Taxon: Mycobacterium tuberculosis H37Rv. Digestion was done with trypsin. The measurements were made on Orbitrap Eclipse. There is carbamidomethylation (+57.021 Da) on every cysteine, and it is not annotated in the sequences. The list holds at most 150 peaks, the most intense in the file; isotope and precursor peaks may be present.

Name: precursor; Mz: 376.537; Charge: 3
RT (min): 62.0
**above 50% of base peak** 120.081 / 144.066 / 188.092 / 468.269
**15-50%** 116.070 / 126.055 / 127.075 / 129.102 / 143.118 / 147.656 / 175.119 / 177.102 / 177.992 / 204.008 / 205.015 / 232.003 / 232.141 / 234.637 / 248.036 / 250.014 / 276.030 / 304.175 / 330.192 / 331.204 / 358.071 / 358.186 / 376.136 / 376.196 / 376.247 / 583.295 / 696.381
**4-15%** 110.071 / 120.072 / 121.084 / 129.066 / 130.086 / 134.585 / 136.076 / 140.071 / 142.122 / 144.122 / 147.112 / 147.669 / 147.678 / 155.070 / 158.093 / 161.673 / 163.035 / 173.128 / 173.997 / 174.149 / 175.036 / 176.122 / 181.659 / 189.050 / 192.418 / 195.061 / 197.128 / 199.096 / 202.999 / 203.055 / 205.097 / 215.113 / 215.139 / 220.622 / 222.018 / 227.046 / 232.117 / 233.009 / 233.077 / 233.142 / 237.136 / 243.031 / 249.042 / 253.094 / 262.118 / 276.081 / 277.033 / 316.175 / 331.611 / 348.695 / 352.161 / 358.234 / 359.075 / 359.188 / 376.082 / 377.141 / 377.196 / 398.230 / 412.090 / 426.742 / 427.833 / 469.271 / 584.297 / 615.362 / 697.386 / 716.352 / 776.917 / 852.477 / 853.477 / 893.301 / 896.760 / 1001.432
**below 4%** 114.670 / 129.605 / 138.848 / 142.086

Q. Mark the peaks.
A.
y1 +R	175.119
y2 +G	232.141
y3 +V	331.204
y4 +H	468.269
y4^2	234.637
y5 +D	583.295
y6 +I	696.381
y6^2	348.695
y7^2 +V	398.230
y8 +G	852.477
y8^2	426.742
b2 +AG	129.066
y1-NH3	158.093
y2-NH3	215.113
int(GFG)	262.118
int(DHV)	352.161
immonium H	110.071
immonium F	120.081
immonium F iso1	121.084
y1 iso1	176.122
y2 iso1	233.142
y4 iso1	469.271
y5 iso1	584.297
y6 iso1	697.386
y8 iso1	853.477

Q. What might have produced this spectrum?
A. AGFGVIDHVGR
Match confidence: firm